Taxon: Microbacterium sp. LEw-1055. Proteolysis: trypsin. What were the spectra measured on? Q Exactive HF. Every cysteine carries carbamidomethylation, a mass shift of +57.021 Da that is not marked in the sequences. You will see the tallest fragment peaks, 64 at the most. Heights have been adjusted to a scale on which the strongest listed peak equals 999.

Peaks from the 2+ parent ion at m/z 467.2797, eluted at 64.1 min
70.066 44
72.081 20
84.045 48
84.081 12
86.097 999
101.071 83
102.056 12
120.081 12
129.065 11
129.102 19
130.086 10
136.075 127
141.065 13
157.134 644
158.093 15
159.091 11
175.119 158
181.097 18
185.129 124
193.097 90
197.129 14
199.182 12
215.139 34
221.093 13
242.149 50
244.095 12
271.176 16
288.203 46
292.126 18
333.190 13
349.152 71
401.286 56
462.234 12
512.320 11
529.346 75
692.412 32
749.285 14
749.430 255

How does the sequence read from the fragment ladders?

The precursor sits at m/z 467.2797 with charge 2+, so the neutral mass is 932.545 Da.

We read the y series from the C-terminus, starting from water plus a proton (19.018):
y1 175.119: +156.101 = R
y2 288.203: +113.084 = L/I
y3 401.286: +113.083 = L/I
y4 529.346: +128.060 = Q
y5 692.412: +163.066 = Y
y6 749.430: +57.018 = G
From the final y ion to the full peptide (MH+): 184.12 = a gap, perhaps A + L/I

b ions read from the N-terminal end; the starting point is a proton (1.007):
b2 185.129: +184.122 = a gap, perhaps A + L/I
b3 242.149: +57.020 = G

So far the sequence reads (184.122 Da)GYQLLR, with masses in place of the unread parts. L = Leu or Ile.

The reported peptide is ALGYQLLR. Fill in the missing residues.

- AL: calculated 184.121, observed 184.122
Total: 932.544 Da calculated, 932.545 Da from the precursor.

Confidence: confident
What each peak is: [(175.12, "y1"), (288.20, "y2"), (401.29, "y3"), (529.35, "y4"), (692.41, "y5"), (749.43, "y6"), (185.13, "b2"), (242.15, "b3"), (158.09, "y1-17"), (271.18, "y2-17"), (512.32, "y4-17"), (157.13, "a2"), (193.10, "int. GY-28"), (221.09, "int. GY"), (292.13, "int. YQ"), (349.15, "int. GYQ"), (462.23, "int. LGYQ"), (84.05, "Imm-Q-17"), (86.10, "Imm-L/I"), (101.07, "Imm-Q"), (136.08, "Imm-Y")]